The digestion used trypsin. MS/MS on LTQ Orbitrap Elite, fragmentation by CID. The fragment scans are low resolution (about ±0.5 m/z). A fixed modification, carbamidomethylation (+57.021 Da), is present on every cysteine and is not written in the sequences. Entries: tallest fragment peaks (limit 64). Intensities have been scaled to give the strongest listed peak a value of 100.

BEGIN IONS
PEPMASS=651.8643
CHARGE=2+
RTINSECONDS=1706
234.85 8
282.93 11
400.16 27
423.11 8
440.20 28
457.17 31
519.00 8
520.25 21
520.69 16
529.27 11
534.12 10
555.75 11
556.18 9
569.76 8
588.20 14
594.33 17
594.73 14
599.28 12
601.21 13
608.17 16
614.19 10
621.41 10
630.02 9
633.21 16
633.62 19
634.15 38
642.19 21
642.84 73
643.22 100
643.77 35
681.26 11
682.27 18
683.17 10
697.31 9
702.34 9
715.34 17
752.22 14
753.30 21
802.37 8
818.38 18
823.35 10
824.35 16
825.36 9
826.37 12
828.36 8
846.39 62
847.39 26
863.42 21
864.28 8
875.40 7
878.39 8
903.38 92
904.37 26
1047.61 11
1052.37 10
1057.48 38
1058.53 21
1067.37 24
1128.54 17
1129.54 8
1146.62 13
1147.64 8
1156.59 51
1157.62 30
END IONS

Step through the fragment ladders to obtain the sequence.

In neutral form, the 2+ precursor at m/z 651.8643 has a mass of 1301.714 Da.

In the y series, reading runs from the C-terminus and begins at water plus a proton (19.018):
y ion 400.16: +381.14 = a gap (residues unknown)
y ion 457.17: +57.01 = G
y ion 588.20: +131.03 = M
y ion 863.42: +275.22 = a gap that fits C(+57.02) + D, or F + K/Q, or K/Q + M(+15.99) (order open)
y ion 1047.61: +184.19 = a gap that fits A + L/I, or P + S (order open)
y ion 1146.62: +99.01 = V
Gap from the last y ion to MH+: 156.10 = R

Stepping through the b ions from the N-terminus, beginning from a proton (1.007):
b ion 440.20: +439.19 = a gap (residues unknown)
b ion 614.19: +173.99 = a mass that would fit S + S
b ion 715.34: +101.15 = T
b ion 846.39: +131.05 = M
b ion 903.38: +56.99 = G
b ion 1057.48: +154.10 = a gap that fits G + P (order open)
b ion 1156.59: +99.11 = V
Last b ion to MH+ minus water: 128.12 = K/Q

Partial sequence: RV[184.19 Da][173.99 Da]TMG[154.10 Da]V(K/Q).

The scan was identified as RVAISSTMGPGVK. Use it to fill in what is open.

Gap 184.19 -> AI (184.121)
Gap 173.99 -> SS (174.064)
Gap 154.10 -> PG (154.074)
Its calculated mass is 1301.713 Da, and the precursor gives 1301.714.

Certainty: 99%
Peak assignments:
m/z 400.16: y4
m/z 457.17: y5
m/z 588.20: y6
m/z 863.42: y9
m/z 1047.61: y11
m/z 1146.62: y12
m/z 440.20: b4
m/z 614.19: b6
m/z 715.34: b7
m/z 846.39: b8
m/z 903.38: b9
m/z 1057.48: b11
m/z 1156.59: b12
m/z 697.31: b7-H2O
m/z 828.36: b8-H2O
m/z 569.76: b12-H2O^2
m/z 818.38: a8
m/z 875.40: a9
m/z 1128.54: y12-H2O or a12
m/z 643.22: precursor-H2O^2
m/z 847.39: b8 isotope
m/z 864.28: y9 isotope
m/z 904.37: b9 isotope
m/z 1058.53: b11 isotope
m/z 1147.64: y12 isotope
m/z 1157.62: b12 isotope